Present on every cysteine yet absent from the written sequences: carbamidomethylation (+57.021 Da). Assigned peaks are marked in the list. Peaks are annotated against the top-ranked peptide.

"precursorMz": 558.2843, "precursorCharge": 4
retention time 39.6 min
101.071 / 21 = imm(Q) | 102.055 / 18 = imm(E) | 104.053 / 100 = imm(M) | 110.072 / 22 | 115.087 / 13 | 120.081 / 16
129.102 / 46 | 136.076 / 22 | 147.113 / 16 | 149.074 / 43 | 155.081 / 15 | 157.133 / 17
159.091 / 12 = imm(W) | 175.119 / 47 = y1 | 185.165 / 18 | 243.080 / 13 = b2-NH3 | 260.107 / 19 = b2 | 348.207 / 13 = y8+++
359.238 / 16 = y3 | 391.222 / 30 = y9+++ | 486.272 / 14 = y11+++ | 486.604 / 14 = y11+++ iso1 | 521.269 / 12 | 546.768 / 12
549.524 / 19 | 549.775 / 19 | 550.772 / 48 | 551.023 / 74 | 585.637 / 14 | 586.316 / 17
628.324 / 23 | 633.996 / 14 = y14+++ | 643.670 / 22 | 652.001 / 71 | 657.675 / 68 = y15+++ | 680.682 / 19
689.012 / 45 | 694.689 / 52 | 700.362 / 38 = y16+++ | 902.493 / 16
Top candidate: MQAQWEREERERLEIAR
P(correct): 99%
Formula: C93H152N32O30S | Theoretical neutral mass: 2229.1073 Da | Precursor mass error: +0.4 ppm | Explained intensity: 39% | Backbone bonds with an ion: 8 of 16 | Protein: Scaffold attachment factor B1 (SAFB, Q15424) | Residues: 633-649 | Neutral mass: 2229.108 Da | Residues whose order the peaks leave open: Q4-E6, R7-E8, R10-E14, I15-A16

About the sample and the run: The biological material was derived from Homo sapiens. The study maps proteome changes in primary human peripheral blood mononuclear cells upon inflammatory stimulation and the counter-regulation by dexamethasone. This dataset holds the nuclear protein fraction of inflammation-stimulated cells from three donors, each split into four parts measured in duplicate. Enzymatic digestion was performed using trypsin. Method used for fragmentation: HCD.